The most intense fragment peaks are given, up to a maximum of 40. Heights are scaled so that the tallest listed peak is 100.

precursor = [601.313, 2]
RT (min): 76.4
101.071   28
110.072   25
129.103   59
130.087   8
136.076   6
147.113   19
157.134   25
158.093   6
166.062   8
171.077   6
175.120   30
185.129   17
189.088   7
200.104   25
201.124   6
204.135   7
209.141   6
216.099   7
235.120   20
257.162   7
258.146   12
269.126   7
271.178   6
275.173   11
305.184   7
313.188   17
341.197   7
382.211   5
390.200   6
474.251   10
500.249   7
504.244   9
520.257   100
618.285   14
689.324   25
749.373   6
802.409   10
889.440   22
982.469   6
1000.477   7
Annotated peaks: 147.113 y1 +K, 275.173 y2 +Q, 390.200 y3 +D, 504.244 y4 +N, 618.285 y5 +N, 689.324 y6 +A, 802.409 y7 +L, 889.440 y8 +S, 185.129 b2 +LA, 313.188 b3 +Q, 129.103 y1-H2O, 130.087 y1-NH3, 257.162 y2-H2O, 258.146 y2-NH3, 1000.477 y9-NH3, 500.249 y9-H2O²⁺, 382.211 b4-H2O, 157.134 a2, 101.071 Imm-Q
Sequences that fit:
  LAQSLANNDQK [firm, 99%]
Modifications: none | Molecular formula: C49H84N16O19 | Calculated mass: 1200.6099 Da | Cleavages seen: 9 of 10 | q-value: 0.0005 | Measured neutral mass: 1200.611 Da | Order not shown by the fragments: L1-A2

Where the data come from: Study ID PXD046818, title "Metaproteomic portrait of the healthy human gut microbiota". The sample: organism: human gut metagenome; material: feces; clinical group: healthy. The sample was digested using trypsin. Data were collected with HCD fragmentation on orbitrap.